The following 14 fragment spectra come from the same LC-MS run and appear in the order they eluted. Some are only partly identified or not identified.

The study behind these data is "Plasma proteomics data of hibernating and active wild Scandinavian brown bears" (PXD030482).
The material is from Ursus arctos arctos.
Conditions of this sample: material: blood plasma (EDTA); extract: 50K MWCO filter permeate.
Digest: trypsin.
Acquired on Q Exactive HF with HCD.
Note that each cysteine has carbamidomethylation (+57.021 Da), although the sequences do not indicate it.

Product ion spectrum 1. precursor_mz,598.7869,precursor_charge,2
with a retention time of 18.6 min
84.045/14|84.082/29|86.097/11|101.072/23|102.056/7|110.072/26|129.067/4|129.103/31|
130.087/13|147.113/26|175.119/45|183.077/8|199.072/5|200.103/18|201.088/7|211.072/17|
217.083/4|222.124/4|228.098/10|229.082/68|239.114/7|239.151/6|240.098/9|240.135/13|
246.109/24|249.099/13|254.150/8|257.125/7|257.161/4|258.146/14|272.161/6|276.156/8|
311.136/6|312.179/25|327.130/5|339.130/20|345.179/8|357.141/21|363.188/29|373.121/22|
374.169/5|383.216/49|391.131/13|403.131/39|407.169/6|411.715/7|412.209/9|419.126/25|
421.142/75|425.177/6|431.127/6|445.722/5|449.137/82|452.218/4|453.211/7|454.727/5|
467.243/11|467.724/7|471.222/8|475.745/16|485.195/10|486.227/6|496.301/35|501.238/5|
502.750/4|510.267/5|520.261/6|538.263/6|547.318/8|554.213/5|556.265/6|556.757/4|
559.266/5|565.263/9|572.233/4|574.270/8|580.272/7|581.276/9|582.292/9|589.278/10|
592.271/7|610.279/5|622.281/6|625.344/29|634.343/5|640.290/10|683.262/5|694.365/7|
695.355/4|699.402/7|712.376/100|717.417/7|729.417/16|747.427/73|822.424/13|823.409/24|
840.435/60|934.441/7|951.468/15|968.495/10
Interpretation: (+27.99)-EAQQSEIAHR
Probability correct: 85%
Lower-ranked matches: none of these, 15%
Annotated peaks:
Imm-E-H2O: 84.045
Imm-L/I: 86.097
Imm-Q: 101.072
Imm-E: 102.056
Imm-H: 110.072
y1: 175.119
internal SE-H2O: 199.072
internal AQ: 200.103
a2: 201.088
b2-H2O: 211.072
internal SE: 217.083
b2: 229.082
internal QQ: 257.125
y2: 312.179
b3-H2O: 339.130
b3: 357.141
y3: 383.216
y7-H2O++: 411.715
y7-NH3++: 412.209
y8-H2O++: 475.745
b4: 485.195
y4: 496.301
b5: 572.233
y5: 625.344
b6-H2O: 683.262
y6-H2O: 694.365
y6-NH3: 695.355
y6: 712.376
y7-H2O: 822.424
y7-NH3: 823.409
y7: 840.435
y8-NH3: 951.468
y8: 968.495

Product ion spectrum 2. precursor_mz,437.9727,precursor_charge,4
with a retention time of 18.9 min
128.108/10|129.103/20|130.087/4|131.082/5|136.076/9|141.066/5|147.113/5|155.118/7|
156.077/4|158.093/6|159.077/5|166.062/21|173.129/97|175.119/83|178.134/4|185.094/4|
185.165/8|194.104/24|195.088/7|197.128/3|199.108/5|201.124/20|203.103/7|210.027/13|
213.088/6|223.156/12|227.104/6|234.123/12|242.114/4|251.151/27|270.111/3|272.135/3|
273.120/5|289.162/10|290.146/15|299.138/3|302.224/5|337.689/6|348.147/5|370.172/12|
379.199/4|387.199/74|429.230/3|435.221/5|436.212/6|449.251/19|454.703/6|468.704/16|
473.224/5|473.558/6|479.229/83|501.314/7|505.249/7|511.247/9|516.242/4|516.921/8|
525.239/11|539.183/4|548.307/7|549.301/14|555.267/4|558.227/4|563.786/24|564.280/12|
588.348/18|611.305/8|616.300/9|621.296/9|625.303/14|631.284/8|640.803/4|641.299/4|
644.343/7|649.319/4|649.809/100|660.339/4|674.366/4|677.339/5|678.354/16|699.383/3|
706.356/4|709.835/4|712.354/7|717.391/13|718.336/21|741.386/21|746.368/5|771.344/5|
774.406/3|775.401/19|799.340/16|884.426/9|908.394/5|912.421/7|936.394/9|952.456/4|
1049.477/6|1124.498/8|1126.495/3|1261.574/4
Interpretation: TVIHGDNDRPSGIPDR
Probability correct: 75%
Lower-ranked matches: none of these, 25%
Annotated peaks:
y1-NH3: 158.093
a2: 173.129
y1: 175.119
internal PS: 185.094
y3++: 194.104
internal HG: 195.088
b2: 201.124
internal PD: 213.088
internal IH-CO: 223.156
internal PSG: 242.114
internal IH: 251.151
y2-H2O: 272.135
y2-NH3: 273.120
y2: 290.146
y3-NH3: 370.172
y3: 387.199
y8++: 449.251
y13+++: 479.229
y14+++: 516.921
y10-NH3++: 555.267
y10++: 563.786
b12-H2O++: 616.300
y11++: 621.296
b12++: 625.303
y12-H2O++: 640.803
y12-NH3++: 641.299
y6: 644.343
y12++: 649.809
y13-NH3++: 709.835
y13++: 718.336
y7: 741.386

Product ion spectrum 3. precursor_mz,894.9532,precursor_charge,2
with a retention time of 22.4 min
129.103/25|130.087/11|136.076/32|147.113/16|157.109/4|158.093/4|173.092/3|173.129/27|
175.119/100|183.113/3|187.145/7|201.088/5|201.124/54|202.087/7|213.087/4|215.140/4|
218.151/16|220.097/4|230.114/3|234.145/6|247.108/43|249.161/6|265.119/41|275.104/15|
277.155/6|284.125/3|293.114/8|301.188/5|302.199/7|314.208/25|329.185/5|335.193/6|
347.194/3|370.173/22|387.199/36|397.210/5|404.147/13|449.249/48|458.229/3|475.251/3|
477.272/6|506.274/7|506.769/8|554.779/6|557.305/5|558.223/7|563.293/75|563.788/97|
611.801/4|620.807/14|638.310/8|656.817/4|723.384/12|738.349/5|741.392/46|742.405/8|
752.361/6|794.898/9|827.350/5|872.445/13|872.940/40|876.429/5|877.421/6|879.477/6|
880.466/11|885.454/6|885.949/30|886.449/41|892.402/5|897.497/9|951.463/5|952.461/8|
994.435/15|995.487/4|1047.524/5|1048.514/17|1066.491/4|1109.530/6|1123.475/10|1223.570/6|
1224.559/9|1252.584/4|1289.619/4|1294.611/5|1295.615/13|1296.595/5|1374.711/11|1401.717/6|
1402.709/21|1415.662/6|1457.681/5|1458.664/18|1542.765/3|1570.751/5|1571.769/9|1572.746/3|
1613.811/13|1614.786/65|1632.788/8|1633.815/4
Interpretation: none found

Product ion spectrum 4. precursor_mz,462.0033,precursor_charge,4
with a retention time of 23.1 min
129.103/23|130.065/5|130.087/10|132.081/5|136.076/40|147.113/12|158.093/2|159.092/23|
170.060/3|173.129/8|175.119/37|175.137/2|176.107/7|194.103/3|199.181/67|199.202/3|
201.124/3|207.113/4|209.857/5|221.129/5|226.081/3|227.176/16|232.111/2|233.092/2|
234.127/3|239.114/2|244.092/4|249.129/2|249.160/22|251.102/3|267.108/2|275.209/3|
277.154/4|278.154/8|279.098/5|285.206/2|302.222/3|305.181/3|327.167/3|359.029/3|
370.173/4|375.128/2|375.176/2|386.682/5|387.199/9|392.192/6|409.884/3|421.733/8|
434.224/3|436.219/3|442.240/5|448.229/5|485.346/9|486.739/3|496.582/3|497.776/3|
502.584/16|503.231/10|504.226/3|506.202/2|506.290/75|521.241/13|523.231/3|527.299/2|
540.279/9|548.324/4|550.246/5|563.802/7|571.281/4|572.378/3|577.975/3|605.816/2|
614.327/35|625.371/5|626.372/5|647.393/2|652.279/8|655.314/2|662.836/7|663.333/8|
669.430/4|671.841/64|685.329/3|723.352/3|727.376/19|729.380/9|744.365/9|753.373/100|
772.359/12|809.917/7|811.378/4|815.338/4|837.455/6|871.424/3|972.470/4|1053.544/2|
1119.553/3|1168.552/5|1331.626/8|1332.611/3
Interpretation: LLIYDTDKRPSGVPDR
Probability correct: 75%
Lower-ranked matches: none of these, 25%
Annotated peaks:
Imm-Y: 136.076
y1-NH3: 158.093
y1: 175.119
y3++: 194.103
a2: 199.181
b2: 227.176
internal IY-CO: 249.160
internal YD-CO: 251.102
internal IY: 277.154
internal YD: 279.098
internal KR: 285.206
y3-NH3: 370.173
y3: 387.199
y11+++: 409.884
y8++: 442.240
y12+++: 448.229
y9-NH3++: 497.776
y13+++: 502.584
y9++: 506.290
y14+++: 540.279
y10++: 563.802
y15+++: 577.975
y11-NH3++: 605.816
y11++: 614.327
y12-H2O++: 662.836
y12-NH3++: 663.333
y12++: 671.841
y7: 727.376
y13-H2O++: 744.365
y13++: 753.373
y14++: 809.917

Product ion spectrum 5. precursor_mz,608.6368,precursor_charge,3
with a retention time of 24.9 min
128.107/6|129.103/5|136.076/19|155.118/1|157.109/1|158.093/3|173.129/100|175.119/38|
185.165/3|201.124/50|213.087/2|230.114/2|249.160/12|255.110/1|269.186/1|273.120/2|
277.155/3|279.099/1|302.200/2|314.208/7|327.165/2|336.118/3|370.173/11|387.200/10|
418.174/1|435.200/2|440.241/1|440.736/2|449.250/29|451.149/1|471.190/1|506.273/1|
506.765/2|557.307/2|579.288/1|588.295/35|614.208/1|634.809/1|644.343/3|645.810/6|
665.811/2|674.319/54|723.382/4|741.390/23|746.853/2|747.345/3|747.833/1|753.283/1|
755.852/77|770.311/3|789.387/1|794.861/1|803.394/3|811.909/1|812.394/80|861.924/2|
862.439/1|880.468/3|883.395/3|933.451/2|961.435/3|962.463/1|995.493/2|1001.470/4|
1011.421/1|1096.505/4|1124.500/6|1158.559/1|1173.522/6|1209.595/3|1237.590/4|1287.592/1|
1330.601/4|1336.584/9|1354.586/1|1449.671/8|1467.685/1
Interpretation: TVIYGDYDRPSGIPDR
Probability correct: 75%
Lower-ranked matches: none of these, 25%
Annotated peaks:
Imm-Y: 136.076
y1-H2O: 157.109
y1-NH3: 158.093
a2: 173.129
y1: 175.119
b2: 201.124
internal PD: 213.087
internal IY-CO: 249.160
y2-NH3: 273.120
internal IY: 277.155
internal DY: 279.099
b3: 314.208
internal YGD: 336.118
y3-NH3: 370.173
y3: 387.200
internal YDR: 435.200
y8-H2O++: 440.241
y8-NH3++: 440.736
y8++: 449.250
internal GDYD: 451.149
y9++: 506.765
y5: 557.307
y10-H2O++: 579.288
y10++: 588.295
y6: 644.343
y11++: 645.810
y12-NH3++: 665.811
y12++: 674.319
y7-H2O: 723.382
y7: 741.390
y13-H2O++: 746.853
y13-NH3++: 747.345
y13++: 755.852
y14-H2O++: 803.394
y15++: 861.924
y8-NH3: 880.468
y9-NH3: 995.493
y10-NH3: 1158.559
y12-NH3: 1330.601

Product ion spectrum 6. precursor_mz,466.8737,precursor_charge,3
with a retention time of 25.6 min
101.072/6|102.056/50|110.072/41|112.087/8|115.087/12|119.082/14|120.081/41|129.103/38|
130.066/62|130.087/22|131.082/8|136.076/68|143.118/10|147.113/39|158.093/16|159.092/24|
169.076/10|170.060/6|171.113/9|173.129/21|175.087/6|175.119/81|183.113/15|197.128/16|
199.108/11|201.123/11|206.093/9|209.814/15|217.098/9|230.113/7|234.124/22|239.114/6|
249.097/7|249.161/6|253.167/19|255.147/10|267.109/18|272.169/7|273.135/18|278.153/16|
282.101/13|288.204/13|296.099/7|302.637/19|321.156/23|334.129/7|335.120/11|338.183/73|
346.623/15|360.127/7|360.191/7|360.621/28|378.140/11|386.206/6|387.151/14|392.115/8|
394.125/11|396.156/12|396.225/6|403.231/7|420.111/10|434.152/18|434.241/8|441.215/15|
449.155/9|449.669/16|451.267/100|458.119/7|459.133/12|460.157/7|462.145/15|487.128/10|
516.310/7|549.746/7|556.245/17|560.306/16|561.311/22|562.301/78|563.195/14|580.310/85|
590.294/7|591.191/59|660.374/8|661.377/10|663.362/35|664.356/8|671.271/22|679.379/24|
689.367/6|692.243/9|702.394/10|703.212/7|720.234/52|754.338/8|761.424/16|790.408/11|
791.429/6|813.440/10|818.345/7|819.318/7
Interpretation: NWHEEVELYR and an aluminium ion in place of three protons (+23.958 Da), position not fixed by the fragments
Probability correct: 90%
Lower-ranked matches: nothing close
Annotated peaks:
Imm-E: 102.056
Imm-H: 110.072
Imm-R-NH3: 112.087
Imm-Y: 136.076
y1-NH3: 158.093
Imm-W: 159.092
y1: 175.119
a2: 273.135
b4++: 296.099
y2-NH3: 321.156
y2: 338.183
b5++: 360.621
internal HE(+23.96)E: 420.111
y3-NH3: 434.241
y3: 451.267
y8++: 549.746
y4-H2O: 562.301
a4: 563.195
y4: 580.310
b4: 591.191
y5: 679.379
a5: 692.243
b5-NH3: 703.212
b5: 720.234
y6-H2O: 790.408

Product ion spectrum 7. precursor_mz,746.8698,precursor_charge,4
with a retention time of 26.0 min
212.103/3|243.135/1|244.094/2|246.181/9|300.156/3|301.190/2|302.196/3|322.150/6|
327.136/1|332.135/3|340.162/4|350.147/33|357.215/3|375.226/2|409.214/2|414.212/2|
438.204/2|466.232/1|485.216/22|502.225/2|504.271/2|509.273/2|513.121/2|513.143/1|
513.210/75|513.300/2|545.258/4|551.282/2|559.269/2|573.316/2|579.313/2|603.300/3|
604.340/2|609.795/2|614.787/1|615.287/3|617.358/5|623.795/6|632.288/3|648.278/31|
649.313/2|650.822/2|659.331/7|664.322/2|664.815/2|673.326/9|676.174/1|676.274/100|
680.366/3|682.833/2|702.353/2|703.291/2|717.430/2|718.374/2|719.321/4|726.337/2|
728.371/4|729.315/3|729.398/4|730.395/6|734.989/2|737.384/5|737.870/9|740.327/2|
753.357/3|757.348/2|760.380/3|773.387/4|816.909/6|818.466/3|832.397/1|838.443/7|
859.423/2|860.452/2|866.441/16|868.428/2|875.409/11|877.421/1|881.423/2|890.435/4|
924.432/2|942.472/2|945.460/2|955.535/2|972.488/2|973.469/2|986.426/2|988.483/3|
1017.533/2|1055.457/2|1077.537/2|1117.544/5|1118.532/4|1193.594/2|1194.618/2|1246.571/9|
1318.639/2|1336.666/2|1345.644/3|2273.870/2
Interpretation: DTERPS(-18.01)GIPNRFSGSSSGNTHTLTISGAR
Probability correct: 30%
Lower-ranked matches: none of these, 70%
Annotated peaks:
b4: 502.225
b11++: 603.300
y6: 604.340
y7: 717.430
y16++: 773.387
y17++: 816.909
y8: 818.466
y18-H2O++: 881.423
y18++: 890.435
y9: 955.535
y24++: 1193.594

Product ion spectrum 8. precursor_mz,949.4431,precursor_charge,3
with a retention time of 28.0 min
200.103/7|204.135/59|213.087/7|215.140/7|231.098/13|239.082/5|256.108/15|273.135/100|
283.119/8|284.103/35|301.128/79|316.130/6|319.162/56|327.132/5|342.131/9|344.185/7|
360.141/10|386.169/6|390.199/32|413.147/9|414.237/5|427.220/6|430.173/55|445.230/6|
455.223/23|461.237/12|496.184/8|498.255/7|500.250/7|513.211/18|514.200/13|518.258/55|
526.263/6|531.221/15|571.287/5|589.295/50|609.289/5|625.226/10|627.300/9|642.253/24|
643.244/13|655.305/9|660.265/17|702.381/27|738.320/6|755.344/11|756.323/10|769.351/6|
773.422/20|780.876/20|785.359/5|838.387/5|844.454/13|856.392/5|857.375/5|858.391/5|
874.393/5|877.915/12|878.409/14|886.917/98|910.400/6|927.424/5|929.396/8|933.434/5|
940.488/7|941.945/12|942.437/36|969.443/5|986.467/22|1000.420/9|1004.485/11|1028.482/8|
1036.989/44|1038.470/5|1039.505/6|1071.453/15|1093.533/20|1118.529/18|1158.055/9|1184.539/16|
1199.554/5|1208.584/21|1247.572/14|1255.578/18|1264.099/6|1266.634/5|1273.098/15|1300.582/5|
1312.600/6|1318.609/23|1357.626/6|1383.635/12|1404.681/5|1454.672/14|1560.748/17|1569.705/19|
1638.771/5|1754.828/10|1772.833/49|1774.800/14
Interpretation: NWETEITAQPDGGKAENCAALAGAAN(+0.98)GK selected as M+1
Probability correct: 90%
Lower-ranked matches: nothing close
Annotated peaks:
internal AQ: 200.103
y2: 204.135
internal PD: 213.087
internal IT: 215.140
internal ET: 231.098
a2: 273.135
b2-H2O: 283.119
b2-NH3: 284.103
b2: 301.128
internal WE: 316.130
y3: 319.162
internal PDGG: 327.132
internal ETE-H2O: 342.131
internal TEI: 344.185
internal ETE: 360.141
y4: 390.199
b3-NH3: 413.147
internal ITAQ: 414.237
b3: 430.173
internal TEIT: 445.230
internal PDGGK: 455.223
y5: 461.237
b4-H2O: 513.211
b4-NH3: 514.200
y6: 518.258
internal PDGGKA: 526.263
b4: 531.221
y7: 589.295
b5-H2O: 642.253
b5: 660.265
y8: 702.381
b6-H2O: 755.344
b6-NH3: 756.323
y9: 773.422
y17++: 780.876
y18++: 838.387
y10: 844.454
b7-H2O: 856.392
b7-NH3: 857.375
b7: 874.393
y19-H2O++: 877.915
y19-NH3++: 878.409
y19++: 886.917
b8-H2O: 927.424
y20-H2O++: 941.945
y20-NH3++: 942.437
y21++: 986.467
y11: 1004.485
y22-NH3++: 1028.482
y22++: 1036.989
y23++: 1093.533
y12: 1118.529
y24++: 1158.055
b23-NH3++: 1184.539
y25++: 1208.584
y13: 1247.572
b25-NH3++: 1255.578
y26++: 1273.098
b26-H2O++: 1312.600
y14: 1318.609
y27-NH3++: 1357.626
y17: 1560.748
y19-H2O: 1754.828
y19: 1772.833

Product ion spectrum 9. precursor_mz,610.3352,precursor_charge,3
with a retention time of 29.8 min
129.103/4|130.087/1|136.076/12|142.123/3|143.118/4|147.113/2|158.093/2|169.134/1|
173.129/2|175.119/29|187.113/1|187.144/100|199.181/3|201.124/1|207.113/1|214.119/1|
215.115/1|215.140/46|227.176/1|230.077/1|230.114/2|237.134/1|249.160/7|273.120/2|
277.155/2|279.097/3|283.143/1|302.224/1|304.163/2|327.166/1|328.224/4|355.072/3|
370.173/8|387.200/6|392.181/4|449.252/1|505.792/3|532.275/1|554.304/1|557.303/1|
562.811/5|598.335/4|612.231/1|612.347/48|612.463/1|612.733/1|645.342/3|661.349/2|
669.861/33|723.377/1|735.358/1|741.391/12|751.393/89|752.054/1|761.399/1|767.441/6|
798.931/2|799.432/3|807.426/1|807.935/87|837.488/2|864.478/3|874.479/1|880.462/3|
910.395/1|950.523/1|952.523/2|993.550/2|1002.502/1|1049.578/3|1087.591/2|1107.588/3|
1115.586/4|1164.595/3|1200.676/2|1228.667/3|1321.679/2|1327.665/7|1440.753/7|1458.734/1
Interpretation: TLIYDVNLRPSGIPDR
Probability correct: 75%
Lower-ranked matches: none of these, 25%
Annotated peaks:
Imm-Y: 136.076
y1-NH3: 158.093
y1: 175.119
a2: 187.144
internal LI-CO: 199.181
internal VN: 214.119
b2: 215.140
internal LI: 227.176
internal IY-CO: 249.160
y2-NH3: 273.120
internal IY: 277.155
internal YD: 279.097
b3: 328.224
y3-NH3: 370.173
y3: 387.200
internal IYD: 392.181
y8++: 449.252
y9++: 505.792
y10-NH3++: 554.304
y5: 557.303
y10++: 562.811
y11++: 612.347
y12-NH3++: 661.349
y12++: 669.861
y7-H2O: 723.377
y7: 741.391
y13++: 751.393
y14-H2O++: 798.931
y14-H2O++ isotope: 799.432
y14++: 807.935
y15++: 864.478
y8-NH3: 880.462
y9-NH3: 993.550
y10-NH3: 1107.588
y12-NH3: 1321.679

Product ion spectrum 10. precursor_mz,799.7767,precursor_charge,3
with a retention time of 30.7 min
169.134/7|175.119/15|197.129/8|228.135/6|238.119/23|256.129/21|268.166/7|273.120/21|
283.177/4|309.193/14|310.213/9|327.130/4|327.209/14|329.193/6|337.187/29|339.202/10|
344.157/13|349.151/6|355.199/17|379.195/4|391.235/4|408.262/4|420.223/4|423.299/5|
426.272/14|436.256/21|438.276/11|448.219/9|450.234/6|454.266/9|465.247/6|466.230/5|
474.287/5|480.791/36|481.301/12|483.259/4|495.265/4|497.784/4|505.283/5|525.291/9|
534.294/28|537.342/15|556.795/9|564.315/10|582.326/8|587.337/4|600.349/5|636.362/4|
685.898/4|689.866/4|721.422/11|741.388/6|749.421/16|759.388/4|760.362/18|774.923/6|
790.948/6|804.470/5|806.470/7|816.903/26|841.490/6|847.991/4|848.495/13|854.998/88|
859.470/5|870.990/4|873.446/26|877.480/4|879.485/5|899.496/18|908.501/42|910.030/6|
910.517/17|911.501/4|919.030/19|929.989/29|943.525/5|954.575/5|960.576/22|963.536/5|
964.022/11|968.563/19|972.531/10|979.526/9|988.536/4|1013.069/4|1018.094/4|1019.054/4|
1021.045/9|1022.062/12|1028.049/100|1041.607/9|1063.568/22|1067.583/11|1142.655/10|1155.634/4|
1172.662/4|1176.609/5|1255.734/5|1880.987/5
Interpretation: GPTVVQPGIAVVPDP(+15.99)VLRPCPGR
Probability correct: 15%
Lower-ranked matches: GPTVVQPGIAVVPDPVLRP(+15.99)CPGR, 15%; GPTVVQPGIAVVPDPVLRPCP(+15.99)GR, 5%; none of these, 65%
These differ only in where the modification sits.
Annotated peaks under the best match:
y1: 175.119
a3: 228.135
b3-H2O: 238.119
b3: 256.129
internal PGI: 268.166
y3: 329.193
b4-H2O: 337.187
internal PGIA: 339.202
b4: 355.199
a5: 426.272
b5-H2O: 436.256
b5: 454.266
y9++: 534.294
internal PGIAVV: 537.342
b6-H2O: 564.315
b6: 582.326
y12++: 689.866
y14++: 774.923
y17-H2O++: 899.496
y17++: 908.501
y18-NH3++: 964.022
y18++: 972.531
y19++: 1022.062
y9: 1067.583

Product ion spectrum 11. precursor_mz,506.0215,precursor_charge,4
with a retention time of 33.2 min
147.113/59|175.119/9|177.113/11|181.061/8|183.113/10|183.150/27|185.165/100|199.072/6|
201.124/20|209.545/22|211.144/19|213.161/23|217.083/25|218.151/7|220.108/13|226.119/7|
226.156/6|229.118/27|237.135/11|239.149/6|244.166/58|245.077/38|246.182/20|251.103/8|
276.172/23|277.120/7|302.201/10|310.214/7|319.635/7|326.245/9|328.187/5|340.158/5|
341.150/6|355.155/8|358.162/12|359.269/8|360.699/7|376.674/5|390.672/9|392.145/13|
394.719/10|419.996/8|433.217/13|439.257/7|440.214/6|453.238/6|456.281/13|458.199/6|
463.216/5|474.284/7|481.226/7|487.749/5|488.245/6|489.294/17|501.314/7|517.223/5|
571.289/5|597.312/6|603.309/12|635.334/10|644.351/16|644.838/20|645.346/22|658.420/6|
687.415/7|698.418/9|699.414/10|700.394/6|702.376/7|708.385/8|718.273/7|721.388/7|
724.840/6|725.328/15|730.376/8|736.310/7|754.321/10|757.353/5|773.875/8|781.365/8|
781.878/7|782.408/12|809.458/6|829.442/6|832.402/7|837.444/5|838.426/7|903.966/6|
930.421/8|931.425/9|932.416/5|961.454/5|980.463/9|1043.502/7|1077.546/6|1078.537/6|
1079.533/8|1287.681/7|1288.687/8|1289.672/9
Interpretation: VLDEFKPLVEEPQNLVK with an aluminium ion in place of three protons (+23.958 Da) (unlocalised)
Probability correct: 90%
Lower-ranked matches: nothing close
Annotated peaks:
y1: 147.113
a2: 185.165
b2: 213.161
y2: 246.182
internal PLV: 310.214
b3: 328.187
internal LDE: 358.162
y3: 359.269
internal DEF: 392.145
internal PLVE: 439.257
y4-NH3: 456.281
y11++: 645.346
y6: 698.418
b7: 829.442
y14-H2O++: 838.426
y8: 980.463
y9: 1079.533
y11: 1289.672

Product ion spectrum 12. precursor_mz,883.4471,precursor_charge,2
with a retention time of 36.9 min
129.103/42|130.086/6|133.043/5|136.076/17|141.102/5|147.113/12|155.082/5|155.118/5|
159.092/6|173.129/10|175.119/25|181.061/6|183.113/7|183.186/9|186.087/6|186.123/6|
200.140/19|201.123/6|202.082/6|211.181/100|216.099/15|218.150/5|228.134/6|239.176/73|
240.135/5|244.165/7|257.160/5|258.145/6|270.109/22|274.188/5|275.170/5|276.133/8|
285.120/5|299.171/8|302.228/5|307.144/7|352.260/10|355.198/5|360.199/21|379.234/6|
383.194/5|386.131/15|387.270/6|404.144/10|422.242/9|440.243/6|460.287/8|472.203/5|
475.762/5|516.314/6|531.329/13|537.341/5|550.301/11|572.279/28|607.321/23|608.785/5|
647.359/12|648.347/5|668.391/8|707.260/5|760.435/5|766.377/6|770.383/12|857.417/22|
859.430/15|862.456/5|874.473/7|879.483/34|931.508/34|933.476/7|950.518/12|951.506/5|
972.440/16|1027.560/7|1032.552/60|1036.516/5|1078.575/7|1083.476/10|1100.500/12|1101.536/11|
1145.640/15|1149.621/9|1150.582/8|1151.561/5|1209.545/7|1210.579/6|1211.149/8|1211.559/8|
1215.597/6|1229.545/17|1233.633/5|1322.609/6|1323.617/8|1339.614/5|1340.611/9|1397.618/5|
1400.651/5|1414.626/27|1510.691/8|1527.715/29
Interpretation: (+26.02)-IVLGQEQDSYGGAFQK
Probability correct: 80%
Lower-ranked matches: none of these, 20%
Annotated peaks:
y1-H2O: 129.103
y1-NH3: 130.086
Imm-Y: 136.076
y1: 147.113
internal GGA: 186.087
a2: 211.181
b2: 239.176
y2-H2O: 257.160
y2-NH3: 258.145
y2: 275.170
internal GAF: 276.133
internal LGQ: 299.171
b3: 352.260
y3: 422.242
b5: 537.341
y5: 550.301
y6: 607.321
y7: 770.383
y8: 857.417
y9: 972.440
y10-NH3: 1083.476
y10: 1100.500
y11: 1229.545
y13: 1414.626
y14-NH3: 1510.691
y14: 1527.715

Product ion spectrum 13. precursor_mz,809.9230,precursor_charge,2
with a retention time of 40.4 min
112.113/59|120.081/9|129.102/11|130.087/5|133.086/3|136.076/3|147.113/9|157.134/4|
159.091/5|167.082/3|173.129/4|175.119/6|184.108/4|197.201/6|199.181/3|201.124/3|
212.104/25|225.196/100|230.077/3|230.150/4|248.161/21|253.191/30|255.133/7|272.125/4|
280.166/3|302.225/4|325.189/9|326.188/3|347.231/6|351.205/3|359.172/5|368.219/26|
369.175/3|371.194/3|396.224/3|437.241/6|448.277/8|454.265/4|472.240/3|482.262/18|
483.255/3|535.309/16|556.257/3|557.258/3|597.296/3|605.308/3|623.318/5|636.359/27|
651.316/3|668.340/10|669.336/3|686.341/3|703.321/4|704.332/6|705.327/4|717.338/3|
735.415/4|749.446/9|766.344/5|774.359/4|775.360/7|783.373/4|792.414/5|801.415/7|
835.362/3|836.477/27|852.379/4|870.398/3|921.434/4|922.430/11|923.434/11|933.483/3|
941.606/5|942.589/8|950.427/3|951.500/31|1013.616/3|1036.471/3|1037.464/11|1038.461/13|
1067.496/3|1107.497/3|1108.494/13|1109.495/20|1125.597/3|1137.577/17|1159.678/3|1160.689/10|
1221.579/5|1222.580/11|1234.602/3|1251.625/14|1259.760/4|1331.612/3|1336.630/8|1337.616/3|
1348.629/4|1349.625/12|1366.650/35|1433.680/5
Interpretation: (+26.02)-LLDNWDSLTSTVTK
Probability correct: 50%
Lower-ranked matches: none of these, 50%
Annotated peaks:
a1: 112.113
y1-H2O: 129.102
y1-NH3: 130.087
y1: 147.113
Imm-W: 159.091
internal SL-CO: 173.129
internal SL: 201.124
a2: 225.196
internal DN: 230.077
y2-H2O: 230.150
y2: 248.161
b2: 253.191
y3: 347.231
b3: 368.219
y4: 448.277
a4: 454.265
b4: 482.262
y5: 535.309
y6: 636.359
b5-NH3: 651.316
b5: 668.340
y7: 749.446
b6-NH3: 766.344
b6: 783.373
precursor-NH3++: 801.415
y8: 836.477
b7: 870.398
y9-H2O: 933.483
y9: 951.500
b9-NH3: 1067.496
y10: 1137.577
y11-NH3: 1234.602
y11: 1251.625
y12-H2O: 1348.629
y12-NH3: 1349.625
y12: 1366.650

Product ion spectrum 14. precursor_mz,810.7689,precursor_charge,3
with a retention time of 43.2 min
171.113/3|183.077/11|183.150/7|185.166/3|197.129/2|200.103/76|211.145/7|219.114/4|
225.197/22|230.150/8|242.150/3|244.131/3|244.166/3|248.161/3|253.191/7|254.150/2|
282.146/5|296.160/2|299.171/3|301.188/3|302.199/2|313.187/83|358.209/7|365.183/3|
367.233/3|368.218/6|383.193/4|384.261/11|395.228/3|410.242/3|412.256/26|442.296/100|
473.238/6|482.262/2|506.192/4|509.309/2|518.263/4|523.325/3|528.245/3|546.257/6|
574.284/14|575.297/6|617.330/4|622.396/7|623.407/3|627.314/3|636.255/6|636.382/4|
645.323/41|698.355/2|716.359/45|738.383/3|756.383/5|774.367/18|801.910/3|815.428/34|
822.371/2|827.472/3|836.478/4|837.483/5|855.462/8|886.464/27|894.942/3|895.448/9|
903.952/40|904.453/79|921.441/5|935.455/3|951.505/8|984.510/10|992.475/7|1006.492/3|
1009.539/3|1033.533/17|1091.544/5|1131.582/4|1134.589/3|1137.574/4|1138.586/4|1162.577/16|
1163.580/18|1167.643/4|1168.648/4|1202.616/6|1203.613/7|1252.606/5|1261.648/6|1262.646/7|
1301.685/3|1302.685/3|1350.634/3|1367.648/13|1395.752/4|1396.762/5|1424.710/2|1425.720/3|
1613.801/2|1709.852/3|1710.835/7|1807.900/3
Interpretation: QSRLSEDGLHREGKPINLSHR selected as M+1
Probability correct: 30%
Lower-ranked matches: none of these, 70%
Annotated peaks:
y7: 836.478
y7 isotope: 837.483
b11-H2O: 1261.648
b11-NH3: 1262.646